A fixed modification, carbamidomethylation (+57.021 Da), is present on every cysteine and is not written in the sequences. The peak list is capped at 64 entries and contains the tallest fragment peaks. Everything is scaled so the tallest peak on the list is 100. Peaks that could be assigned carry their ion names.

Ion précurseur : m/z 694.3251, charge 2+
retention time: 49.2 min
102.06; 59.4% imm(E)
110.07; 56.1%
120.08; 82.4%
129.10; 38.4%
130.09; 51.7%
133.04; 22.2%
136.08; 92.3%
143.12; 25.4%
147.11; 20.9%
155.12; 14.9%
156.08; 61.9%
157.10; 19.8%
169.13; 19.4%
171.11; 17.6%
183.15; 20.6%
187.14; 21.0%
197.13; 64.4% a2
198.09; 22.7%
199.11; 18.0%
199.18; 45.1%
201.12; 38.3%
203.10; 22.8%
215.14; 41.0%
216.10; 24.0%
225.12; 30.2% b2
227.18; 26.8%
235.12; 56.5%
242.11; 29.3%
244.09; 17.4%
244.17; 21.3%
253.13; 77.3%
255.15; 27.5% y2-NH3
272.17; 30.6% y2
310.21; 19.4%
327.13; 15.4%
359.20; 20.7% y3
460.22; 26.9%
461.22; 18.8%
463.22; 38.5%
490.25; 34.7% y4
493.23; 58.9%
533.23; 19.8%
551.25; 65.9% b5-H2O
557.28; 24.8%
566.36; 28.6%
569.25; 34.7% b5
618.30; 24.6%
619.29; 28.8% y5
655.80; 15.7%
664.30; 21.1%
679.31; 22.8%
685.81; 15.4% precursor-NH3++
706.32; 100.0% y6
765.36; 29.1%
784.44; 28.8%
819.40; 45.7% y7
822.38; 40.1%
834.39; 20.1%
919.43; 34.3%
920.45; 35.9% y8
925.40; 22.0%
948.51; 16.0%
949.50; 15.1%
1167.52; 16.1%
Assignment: (pyro)-QLENTISEMSPR - 90%
Error: -6.7 ppm
Bond coverage: 8 of 11
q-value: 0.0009
Neutral mass: 1386.636 Da
Order not shown by the fragments: Q1-L2, E3-N4, P11-R12

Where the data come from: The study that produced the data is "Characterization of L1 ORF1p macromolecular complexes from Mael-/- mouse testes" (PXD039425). The sample was sourced from Mus musculus. The study characterises proteins bound to LINE-1 ORF1p in testes of piRNA-deficient Maelstrom null mice, where ORF1p forms cytoplasmic aggregates in spermatocytes. Anti-ORF1p co-immunoprecipitations were compared with beads-only and IgG isotype controls in two independent experiments. The design also includes higher-stringency washes (300 mM KCl) and RNase treatment of extracts before immunoprecipitation. The sample: strain: C57BL/6; material: testis extract; genotype: Mael knockout; time: 3 months of age; treatment: anti-ORF1p immunoprecipitation; rnase treatment: RNase A, T1 and I. Protease for the digest: trypsin. The spectra come from Q Exactive, and fragmentation was by HCD.